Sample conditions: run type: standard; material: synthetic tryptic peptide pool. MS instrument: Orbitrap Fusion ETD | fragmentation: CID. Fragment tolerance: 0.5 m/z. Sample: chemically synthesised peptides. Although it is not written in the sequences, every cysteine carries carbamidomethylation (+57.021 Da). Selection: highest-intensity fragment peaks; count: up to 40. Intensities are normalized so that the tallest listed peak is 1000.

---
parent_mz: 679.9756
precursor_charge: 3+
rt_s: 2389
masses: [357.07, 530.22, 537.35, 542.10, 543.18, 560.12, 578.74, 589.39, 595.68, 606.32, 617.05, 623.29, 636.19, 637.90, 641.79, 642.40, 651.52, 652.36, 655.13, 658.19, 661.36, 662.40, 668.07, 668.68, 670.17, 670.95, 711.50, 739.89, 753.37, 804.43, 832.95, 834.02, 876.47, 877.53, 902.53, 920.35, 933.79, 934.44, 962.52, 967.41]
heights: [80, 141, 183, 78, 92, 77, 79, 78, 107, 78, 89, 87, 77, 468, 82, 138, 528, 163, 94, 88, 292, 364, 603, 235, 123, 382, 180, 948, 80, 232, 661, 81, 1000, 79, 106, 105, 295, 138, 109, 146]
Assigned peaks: 537.35 -> y4, 530.22 -> y9^2+, 637.90 -> y11^2+, 711.50 -> y12^2+, 739.89 -> y13^2+, 804.43 -> y14^2+, 832.95 -> y15^2+, 876.47 -> y16^2+, 933.79 -> y17^2+, 623.29 -> y17^3+, 962.52 -> y18^2+, 560.12 -> b6, 357.07 -> b4-NH3, 542.10 -> b6-H2O, 543.18 -> b6-NH3, 617.05 -> b7 or y17-H2O^3+
First choice: NGDSGEGFSQGSHLQPHQR (99%)
Elemental formula: C83H124N30O31
Calculated monoisotopic mass: 2036.9049 Da
Precursor mass error: +0.0 ppm
Share of listed intensity explained: 53%
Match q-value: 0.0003
Stretches of unproven order: S9-Q10, G11-Q15, P16-R19